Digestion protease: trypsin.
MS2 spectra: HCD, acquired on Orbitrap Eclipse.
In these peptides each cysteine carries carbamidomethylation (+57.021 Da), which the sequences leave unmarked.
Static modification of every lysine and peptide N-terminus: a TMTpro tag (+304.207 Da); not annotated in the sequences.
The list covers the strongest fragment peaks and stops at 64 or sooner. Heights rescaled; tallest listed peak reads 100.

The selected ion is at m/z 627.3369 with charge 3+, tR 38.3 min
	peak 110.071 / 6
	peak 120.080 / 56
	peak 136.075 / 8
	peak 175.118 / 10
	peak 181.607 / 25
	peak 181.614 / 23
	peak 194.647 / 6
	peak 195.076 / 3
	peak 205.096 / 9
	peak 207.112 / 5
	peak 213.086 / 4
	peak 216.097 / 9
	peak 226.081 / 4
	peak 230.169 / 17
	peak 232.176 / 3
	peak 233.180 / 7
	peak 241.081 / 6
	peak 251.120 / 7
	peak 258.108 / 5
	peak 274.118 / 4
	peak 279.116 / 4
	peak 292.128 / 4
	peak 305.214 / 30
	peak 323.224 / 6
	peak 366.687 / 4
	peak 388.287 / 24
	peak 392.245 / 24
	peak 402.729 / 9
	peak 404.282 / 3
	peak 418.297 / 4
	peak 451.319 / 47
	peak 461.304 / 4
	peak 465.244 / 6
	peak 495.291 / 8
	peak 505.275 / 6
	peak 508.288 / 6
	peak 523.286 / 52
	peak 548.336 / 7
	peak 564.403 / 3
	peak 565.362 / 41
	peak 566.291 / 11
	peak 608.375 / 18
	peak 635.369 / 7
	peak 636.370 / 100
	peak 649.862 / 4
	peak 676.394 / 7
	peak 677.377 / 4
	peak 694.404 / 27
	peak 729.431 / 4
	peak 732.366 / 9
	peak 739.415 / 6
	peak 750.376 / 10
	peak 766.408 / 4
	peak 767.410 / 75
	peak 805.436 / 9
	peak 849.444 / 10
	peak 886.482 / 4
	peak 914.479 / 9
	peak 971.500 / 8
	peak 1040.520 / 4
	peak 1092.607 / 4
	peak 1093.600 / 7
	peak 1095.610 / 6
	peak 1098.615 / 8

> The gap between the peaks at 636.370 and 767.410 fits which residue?
A residue mass of 131.040, that of methionine (M), matches the observed gap of 131.040.

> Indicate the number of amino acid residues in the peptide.
Residues: 11.

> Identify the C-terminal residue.
Lysine, written K.

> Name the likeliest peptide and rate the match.
SMIMFGSQENK, 0.99

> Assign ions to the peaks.
636.370 -> b3 | 767.410 -> b4 | 120.080 -> imm(F) | 523.286 -> b2 | 451.319 -> y1 | 565.362 -> y2 | 305.214 -> whole tag | 694.404 -> y3 | 392.245 -> b1 | 608.375 -> a3 | 205.096 -> int. FG | 805.436 -> y4-NH3 | 216.097 -> int. SQ | 402.729 -> y4-H2O++ | 914.479 -> b5 | 971.500 -> b6 | 495.291 -> a2 | 676.394 -> y3-H2O | 251.120 -> int. MF-CO | 548.336 -> y2-NH3 | 505.275 -> b2-H2O | 739.415 -> a4 | 258.108 -> int. QE | 1040.520 -> b7-H2O | 274.118 -> int. FGS-H2O | 292.128 -> int. FGS | 279.116 -> int. MF | 886.482 -> a5 | 677.377 -> y3-NH3

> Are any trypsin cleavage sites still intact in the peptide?
Missed cleavages: none.

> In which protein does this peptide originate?
E3 ubiquitin-protein ligase UBR5 (UBR5, O95071), residues 1341 to 1351.